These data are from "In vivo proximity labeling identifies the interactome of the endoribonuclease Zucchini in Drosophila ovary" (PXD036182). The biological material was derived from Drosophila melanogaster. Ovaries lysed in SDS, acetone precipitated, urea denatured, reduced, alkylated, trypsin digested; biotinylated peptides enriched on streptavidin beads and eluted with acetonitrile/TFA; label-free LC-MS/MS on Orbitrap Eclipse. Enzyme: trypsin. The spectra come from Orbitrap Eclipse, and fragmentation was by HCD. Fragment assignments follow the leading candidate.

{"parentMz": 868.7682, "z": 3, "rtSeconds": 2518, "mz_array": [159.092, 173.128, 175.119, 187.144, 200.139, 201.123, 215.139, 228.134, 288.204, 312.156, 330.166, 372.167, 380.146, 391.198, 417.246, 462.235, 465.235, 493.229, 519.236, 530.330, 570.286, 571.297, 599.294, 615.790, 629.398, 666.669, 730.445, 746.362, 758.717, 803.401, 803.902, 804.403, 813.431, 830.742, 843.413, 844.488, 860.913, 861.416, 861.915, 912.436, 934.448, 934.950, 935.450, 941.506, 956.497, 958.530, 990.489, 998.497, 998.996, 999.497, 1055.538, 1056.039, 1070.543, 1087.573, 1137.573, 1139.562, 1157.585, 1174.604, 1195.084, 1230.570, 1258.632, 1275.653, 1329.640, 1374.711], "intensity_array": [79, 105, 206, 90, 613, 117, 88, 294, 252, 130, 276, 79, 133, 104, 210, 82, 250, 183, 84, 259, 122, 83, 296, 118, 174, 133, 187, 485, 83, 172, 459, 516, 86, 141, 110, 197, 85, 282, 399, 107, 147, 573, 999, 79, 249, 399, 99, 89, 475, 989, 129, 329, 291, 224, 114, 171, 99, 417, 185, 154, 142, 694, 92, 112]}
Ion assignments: [(1275.653, "y11"), (200.139, "a2"), (746.362, "b6"), (1174.604, "y10"), (958.530, "y8"), (599.294, "b5"), (228.134, "b2"), (1070.543, "b9"), (530.330, "y4"), (288.204, "y2"), (956.497, "b8"), (1087.573, "y9"), (417.246, "y3"), (175.119, "y1"), (844.488, "y7"), (730.445, "y6"), (629.398, "y5"), (1230.570, "b10"), (1258.632, "y11-NH3"), (615.790, "b10++"), (201.123, "internal-VT"), (1374.711, "y12"), (843.413, "b7"), (173.128, "internal-VT-CO"), (391.198, "b3"), (1157.585, "y10-NH3"), (1329.640, "b11"), (519.236, "internal-YAHF"), (571.297, "a5"), (462.235, "b4"), (372.167, "internal-YAH"), (941.506, "y8-NH3")]
Assignment: (cam)-AVYAHFPINC(cam)VTSENNTVIEIR
Match confidence: fair, 70%
Measured neutral mass: 2603.283 Da